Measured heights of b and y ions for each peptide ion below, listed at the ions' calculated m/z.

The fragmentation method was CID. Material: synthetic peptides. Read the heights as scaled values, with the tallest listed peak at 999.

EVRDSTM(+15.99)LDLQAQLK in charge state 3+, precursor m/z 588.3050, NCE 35
BEGIN PEAKS
194.6314 | 20 = y3++
229.1183 | 130 = b2
230.1499 | 60 = y4++
250.6268 | 40 = b4++
260.1969 | 180 = y2
294.1428 | 20 = b5++
344.6667 | 60 = b6++
350.7213 | 190 = y6++
385.2194 | 130 = b3
388.2554 | 250 = y3
408.2347 | 220 = y7++
418.1844 | 300 = b7++
459.2926 | 759 = y4
464.7767 | 599 = y8++
474.7264 | 559 = b8++
500.2463 | 90 = b4
532.2399 | 539 = b9++
538.2944 | 240 = y9++
632.3343 | 50 = y11++
652.8112 | 440 = b11++
688.3260 | 250 = b6
689.8478 | 120 = y12++
700.4352 | 919 = y6
752.3590 | 270 = b13++
767.8983 | 210 = y13++
808.9011 | 360 = b14++
815.4622 | 969 = y7
817.4326 | 999 = y14++
835.3615 | 150 = b7
928.5462 | 509 = y8
948.4455 | 70 = b8
1063.4724 | 70 = b9
1075.5817 | 30 = y9
1176.5565 | 30 = b10
1304.6151 | 10 = b11
END PEAKS

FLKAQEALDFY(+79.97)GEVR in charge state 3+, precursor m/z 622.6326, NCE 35
BEGIN PEAKS
261.1598 | 70 = b2
274.1874 | 140 = y2
294.6788 | 10 = b5++
359.2001 | 40 = b6++
389.2547 | 90 = b3
394.7187 | 150 = b7++
403.2299 | 30 = y3
425.6784 | 639 = y6++
451.2607 | 140 = b8++
460.2514 | 579 = y4
483.1919 | 999 = y7++
508.7742 | 450 = b9++
539.7339 | 480 = y8++
575.2524 | 130 = y9++
582.3084 | 240 = b10++
588.3504 | 150 = b5
639.7737 | 40 = y10++
703.2811 | 779 = y5
717.3930 | 130 = b6
732.3340 | 40 = b12++
739.3216 | 130 = y12++
788.4301 | 420 = b7
796.8553 | 100 = b13++
803.3691 | 420 = y13++
846.3895 | 90 = b14++
850.3495 | 320 = y6
859.9111 | 30 = y14++
901.5142 | 440 = b8
965.3765 | 559 = y7
1016.5411 | 220 = b9
1078.4604 | 50 = y8
1149.4976 | 10 = y9
1278.5402 | 30 = y10
END PEAKS

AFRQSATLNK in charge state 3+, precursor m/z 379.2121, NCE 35
BEGIN PEAKS
131.0815 | 10 = y2++
147.1128 | 30 = y1
187.6235 | 20 = y3++
219.1128 | 120 = b2
238.1474 | 210 = y4++
252.1399 | 120 = b4++
261.1557 | 70 = y2
273.6659 | 30 = y5++
295.6559 | 150 = b5++
317.1819 | 240 = y6++
331.1745 | 579 = b6++
374.2398 | 30 = y3
438.2403 | 20 = b8++
459.2618 | 410 = y8++
475.2875 | 999 = y4
495.2618 | 70 = b9++
503.2725 | 90 = b4
532.7960 | 120 = y9++
546.3246 | 120 = y5
590.3045 | 50 = b5
633.3566 | 30 = y6
661.3416 | 70 = b6
END PEAKS

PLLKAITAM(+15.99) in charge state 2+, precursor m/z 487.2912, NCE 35
BEGIN PEAKS
166.0532 | 579 = y1
211.1441 | 370 = b2
237.0903 | 240 = y2
324.2282 | 160 = b3
338.1380 | 420 = y3
369.2496 | 10 = b7++
382.2227 | 20 = y7++
404.7682 | 60 = b8++
438.7648 | 30 = y8++
451.2221 | 100 = y4
452.3231 | 140 = b4
522.2592 | 100 = y5
523.3602 | 130 = b5
636.4443 | 809 = b6
650.3542 | 260 = y6
737.4920 | 320 = b7
763.4382 | 999 = y7
808.5291 | 769 = b8
876.5223 | 140 = y8
END PEAKS

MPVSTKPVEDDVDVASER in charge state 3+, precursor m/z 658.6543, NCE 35
BEGIN PEAKS
229.1005 | 32 = b2
304.1616 | 21 = y2
328.1689 | 213 = b3
371.2018 | 11 = b7++
388.2009 | 21 = y7++
391.1936 | 128 = y3
415.2010 | 32 = b4
420.7360 | 32 = b8++
445.7143 | 11 = y8++
462.2307 | 425 = y4
485.2573 | 43 = b9++
503.2278 | 11 = y9++
516.2487 | 32 = b5
542.7708 | 96 = b10++
561.2991 | 287 = y5
567.7491 | 32 = y10++
600.2842 | 319 = b11++
617.2833 | 32 = y11++
644.3436 | 159 = b6
649.8185 | 330 = b12++
676.3260 | 669 = y6
707.3320 | 457 = b13++
729.8572 | 64 = y13++
741.3964 | 21 = b7
756.8661 | 159 = b14++
775.3945 | 138 = y7
780.3810 | 128 = y14++
792.3847 | 43 = b15++
823.8970 | 797 = y15++
835.9008 | 21 = b16++
840.4648 | 53 = b8
873.4312 | 808 = y16++
890.4214 | 106 = y8
900.4220 | 21 = b17++
921.9576 | 999 = y17++
969.5074 | 43 = b9
1005.4484 | 64 = y9
1084.5343 | 32 = b10
1134.4910 | 32 = y10
1199.5613 | 32 = b11
1330.6121 | 64 = y12
1413.6566 | 11 = b13
END PEAKS

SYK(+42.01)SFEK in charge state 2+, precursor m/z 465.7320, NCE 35
BEGIN PEAKS
147.1128 | 20 = y1
251.1026 | 200 = b2
276.1554 | 20 = y2
340.6843 | 50 = y5++
421.2082 | 140 = b3
422.2160 | 90 = y6++
423.2238 | 40 = y3
508.2402 | 10 = b4
510.2558 | 340 = y4
680.3614 | 999 = y5
784.3512 | 50 = b6
END PEAKS

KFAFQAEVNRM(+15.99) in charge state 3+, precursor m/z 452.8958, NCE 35
BEGIN PEAKS
166.0532 | 226 = y1
218.6023 | 54 = y3++
247.6417 | 43 = b4++
268.1365 | 269 = y4++
276.1707 | 54 = b2
311.6710 | 526 = b5++
322.1544 | 183 = y2
332.6578 | 118 = y5++
347.2078 | 494 = b3
368.1763 | 279 = y6++
411.7109 | 999 = b7++
432.2056 | 150 = y7++
436.1973 | 988 = y3
461.2451 | 226 = b8++
494.2762 | 193 = b4
505.7398 | 54 = y8++
518.2665 | 129 = b9++
535.2657 | 892 = y4
541.2584 | 75 = y9++
596.3171 | 451 = b10++
614.7926 | 54 = y10++
622.3348 | 376 = b5
664.3083 | 494 = y5
693.3719 | 258 = b6
735.3454 | 226 = y6
822.4145 | 247 = b7
END PEAKS

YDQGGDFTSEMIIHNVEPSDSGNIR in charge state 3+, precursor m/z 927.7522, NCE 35
BEGIN PEAKS
279.0975 | 10 = b2
407.1561 | 30 = b3
423.2092 | 50 = y8++
459.2674 | 10 = y4
464.1776 | 10 = b4
546.2994 | 110 = y5
636.2260 | 50 = b6
661.3264 | 20 = y6
662.8157 | 100 = y12++
719.3577 | 140 = y13++
748.3584 | 40 = y7
775.8997 | 110 = y14++
783.2944 | 50 = b7
797.8458 | 20 = b14++
841.4200 | 100 = y15++
845.4112 | 629 = y8
854.8672 | 40 = b15++
884.3421 | 50 = b8
904.4014 | 180 = b16++
905.9412 | 180 = y16++
949.4573 | 220 = y17++
968.9227 | 200 = b17++
974.4537 | 250 = y9
999.9811 | 370 = y18++
1073.5222 | 450 = y10
1100.4167 | 30 = b10
1118.4786 | 60 = b20++
1131.0288 | 110 = y20++
1159.5396 | 210 = y21++
1161.9946 | 20 = b21++
1188.0503 | 999 = y22++
1190.5054 | 10 = b22++
1231.4572 | 30 = b11
1247.5269 | 140 = b23++
1252.0796 | 150 = y23++
1304.0688 | 10 = b24++
1309.5930 | 80 = y24++
1324.6240 | 30 = y12
1344.5413 | 40 = b12
1437.7081 | 10 = y13
1457.6254 | 20 = b13
1936.8381 | 20 = b17
END PEAKS

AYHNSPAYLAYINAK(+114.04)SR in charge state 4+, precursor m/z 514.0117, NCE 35
BEGIN PEAKS
175.1190 | 20 = y1
235.1077 | 110 = b2
252.6481 | 10 = y3++
262.1510 | 130 = y2
287.1244 | 10 = b5++
288.1666 | 40 = y4++
335.6508 | 100 = b6++
345.1881 | 80 = y5++
346.1893 | 30 = y8+++
371.1694 | 330 = b7++
372.1666 | 30 = b3
383.8840 | 340 = y9+++
401.7301 | 260 = y6++
438.2385 | 999 = y10+++
452.7010 | 649 = b8++
461.9175 | 70 = y11+++
483.2618 | 549 = y7++
486.2096 | 50 = b4
494.2684 | 120 = y12+++
504.2889 | 180 = y3
518.7803 | 140 = y8++
523.2791 | 10 = y13+++
544.7616 | 210 = b10++
573.2416 | 70 = b5
575.3260 | 909 = y4
597.9653 | 20 = b15+++
606.9797 | 20 = y15+++
626.2933 | 150 = b11++
626.9760 | 30 = b16+++
656.8541 | 579 = y10++
661.3342 | 10 = y16+++
670.2944 | 30 = b6
682.8353 | 70 = b12++
689.3689 | 360 = y5
692.3726 | 90 = y11++
739.8568 | 40 = b13++
741.3315 | 380 = b7
775.3754 | 50 = b14++
784.4150 | 20 = y13++
802.4530 | 110 = y6
904.3948 | 190 = b8
965.5163 | 20 = y7
1088.5160 | 10 = b10
END PEAKS

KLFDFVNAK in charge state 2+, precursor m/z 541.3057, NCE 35
BEGIN PEAKS
218.1499 | 75 = y2
242.1863 | 113 = b2
332.1928 | 94 = y3
347.1819 | 19 = y6++
375.7129 | 57 = b6++
389.2547 | 75 = b3
420.7162 | 19 = y7++
431.2613 | 94 = y4
432.7343 | 57 = b7++
468.2529 | 94 = b8++
477.2582 | 170 = y8++
504.2816 | 490 = b4
578.3297 | 452 = y5
651.3501 | 94 = b5
693.3566 | 339 = y6
750.4185 | 132 = b6
840.4250 | 999 = y7
864.4614 | 75 = b7
935.4985 | 339 = b8
953.5091 | 848 = y8
END PEAKS

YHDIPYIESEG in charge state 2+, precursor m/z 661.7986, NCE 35
BEGIN PEAKS
205.0819 | 20 = y2
292.1139 | 140 = y3
301.1295 | 40 = b2
395.1819 | 60 = b6++
416.1565 | 90 = b3
421.1565 | 220 = y4
451.7240 | 30 = b7++
516.2453 | 240 = b8++
529.2405 | 669 = b4
534.2406 | 170 = y5
559.7613 | 270 = b9++
580.2669 | 50 = y10++
624.2826 | 999 = b10++
626.2933 | 260 = b5
697.3039 | 50 = y6
789.3566 | 210 = b6
794.3567 | 609 = y7
902.4407 | 569 = b7
907.4407 | 60 = y8
1022.4677 | 20 = y9
1031.4833 | 569 = b8
1118.5153 | 160 = b9
1159.5266 | 10 = y10
END PEAKS

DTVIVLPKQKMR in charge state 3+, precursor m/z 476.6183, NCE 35
BEGIN PEAKS
175.1190 | 40 = y1
217.0819 | 100 = b2
281.6601 | 20 = y4++
306.1594 | 10 = y2
316.1503 | 100 = b3
345.7076 | 20 = y5++
394.2340 | 200 = y6++
429.2344 | 100 = b4
434.2544 | 40 = y3
450.7760 | 200 = y7++
497.8002 | 40 = b9++
500.3102 | 549 = y8++
528.3028 | 30 = b5
556.8522 | 999 = y9++
562.3130 | 40 = y4
606.3865 | 779 = y10++
627.3679 | 30 = b11++
641.3868 | 30 = b6
656.9103 | 40 = y11++
690.4080 | 10 = y5
787.4607 | 30 = y6
END PEAKS

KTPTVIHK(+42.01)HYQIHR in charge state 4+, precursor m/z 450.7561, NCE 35
BEGIN PEAKS
175.1190 | 30 = y1
185.1117 | 20 = y4+++
213.1346 | 40 = y3++
230.1499 | 20 = b2
312.1779 | 20 = y2
358.6956 | 140 = y5++
387.5406 | 50 = y8+++
389.2345 | 30 = b7++
416.5680 | 40 = b10+++
425.2619 | 100 = y3
427.2250 | 40 = y6++
428.2504 | 30 = b4
491.9406 | 20 = y11+++
512.2778 | 60 = y7++
524.2916 | 999 = y12+++
527.3188 | 40 = b5
542.8167 | 130 = b9++
553.3205 | 40 = y4
557.9741 | 430 = y13+++
580.8073 | 140 = y8++
624.3484 | 20 = b10++
637.3492 | 80 = y9++
686.8835 | 50 = y10++
688.3777 | 20 = b11++
716.3839 | 20 = y5
737.4073 | 60 = y11++
744.9197 | 10 = b12++
END PEAKS